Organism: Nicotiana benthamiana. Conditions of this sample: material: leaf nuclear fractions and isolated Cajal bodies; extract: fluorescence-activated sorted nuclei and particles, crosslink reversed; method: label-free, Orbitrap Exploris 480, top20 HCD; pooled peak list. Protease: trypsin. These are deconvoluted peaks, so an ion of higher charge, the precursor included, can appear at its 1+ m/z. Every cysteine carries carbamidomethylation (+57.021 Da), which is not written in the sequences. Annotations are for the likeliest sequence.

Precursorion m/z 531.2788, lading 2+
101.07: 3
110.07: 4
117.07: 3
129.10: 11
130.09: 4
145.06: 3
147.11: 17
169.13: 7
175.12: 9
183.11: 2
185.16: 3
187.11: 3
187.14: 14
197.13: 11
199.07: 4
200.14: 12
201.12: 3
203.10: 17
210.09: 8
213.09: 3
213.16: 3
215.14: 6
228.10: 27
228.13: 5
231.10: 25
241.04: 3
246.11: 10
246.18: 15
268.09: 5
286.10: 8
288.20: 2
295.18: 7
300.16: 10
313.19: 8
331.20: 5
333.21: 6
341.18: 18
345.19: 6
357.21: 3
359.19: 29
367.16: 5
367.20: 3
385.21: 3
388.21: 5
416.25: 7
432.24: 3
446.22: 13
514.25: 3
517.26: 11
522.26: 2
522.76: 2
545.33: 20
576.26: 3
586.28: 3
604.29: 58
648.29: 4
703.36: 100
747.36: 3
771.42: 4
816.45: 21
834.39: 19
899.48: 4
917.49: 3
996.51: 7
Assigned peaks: a2 117.07 | y1-18 129.10 | y1-17 130.09 | b2 145.06 | y1 147.11 | int. IV-28 185.16 | int. VS 187.11 | int. TI-28 187.14 | int. TI-18 197.13 | int. PD 213.09 | int. IV 213.16 | int. TI 215.14 | b3-18 228.10 | b3 246.11 | a4 331.20 | b4-18 341.18 | b4 359.19 | y4 446.22 | y5 517.26 | y6-18 586.28 | y6 604.29 | b8 703.36 | y8 816.45 | y9-18 899.48 | y9 917.49
Best match: GSTIVSASPDK
Confidence in the match: very high
Other candidates: nothing close
Modifications: none; Formula: C44H76N12O18; Calculated monoisotopic mass: 1060.5401 Da; Explained intensity: 59%; Neutral mass: 1060.543 Da; Residues whose order the peaks leave open: G1-S2, P9-D10